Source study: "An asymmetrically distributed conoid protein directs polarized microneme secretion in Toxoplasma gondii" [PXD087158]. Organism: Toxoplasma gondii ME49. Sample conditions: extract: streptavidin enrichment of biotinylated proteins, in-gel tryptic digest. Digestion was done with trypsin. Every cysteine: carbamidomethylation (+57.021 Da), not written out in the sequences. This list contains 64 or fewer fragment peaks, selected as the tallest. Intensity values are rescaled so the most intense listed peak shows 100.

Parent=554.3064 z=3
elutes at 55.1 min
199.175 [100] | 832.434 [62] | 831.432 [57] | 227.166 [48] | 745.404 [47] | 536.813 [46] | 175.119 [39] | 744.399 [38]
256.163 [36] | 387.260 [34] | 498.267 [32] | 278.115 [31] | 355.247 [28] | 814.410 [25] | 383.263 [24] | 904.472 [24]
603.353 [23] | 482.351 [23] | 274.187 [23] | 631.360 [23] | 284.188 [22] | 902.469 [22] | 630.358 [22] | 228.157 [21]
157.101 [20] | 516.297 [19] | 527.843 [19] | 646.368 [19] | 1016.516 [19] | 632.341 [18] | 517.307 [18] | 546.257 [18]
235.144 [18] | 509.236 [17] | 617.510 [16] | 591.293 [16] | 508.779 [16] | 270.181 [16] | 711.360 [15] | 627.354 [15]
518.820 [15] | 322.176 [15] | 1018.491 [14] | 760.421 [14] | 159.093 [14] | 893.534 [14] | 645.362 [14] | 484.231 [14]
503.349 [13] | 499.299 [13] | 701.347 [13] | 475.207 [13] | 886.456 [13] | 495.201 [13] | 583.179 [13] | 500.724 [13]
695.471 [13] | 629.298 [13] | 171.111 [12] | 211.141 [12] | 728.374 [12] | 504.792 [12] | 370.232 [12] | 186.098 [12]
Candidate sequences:
1. LLGVVYNASNNELVR (99%)
Modified residues: none
Chemical formula: C73H121N21O23
Calculated mass: 1659.8944 Da
Cleavages seen: 8 of 14
Protein's organism: Toxoplasma gondii
Annotated peaks:
| m/z | ion |
|---|---|
| 175.119 | y1 |
| 274.187 | y2 |
| 383.263 | b4 |
| 630.358 | y5 |
| 744.399 | y6 |
| 814.410 | y7-NH3 |
| 831.432 | y7 |
| 902.469 | y8 |
| 1016.516 | y9 |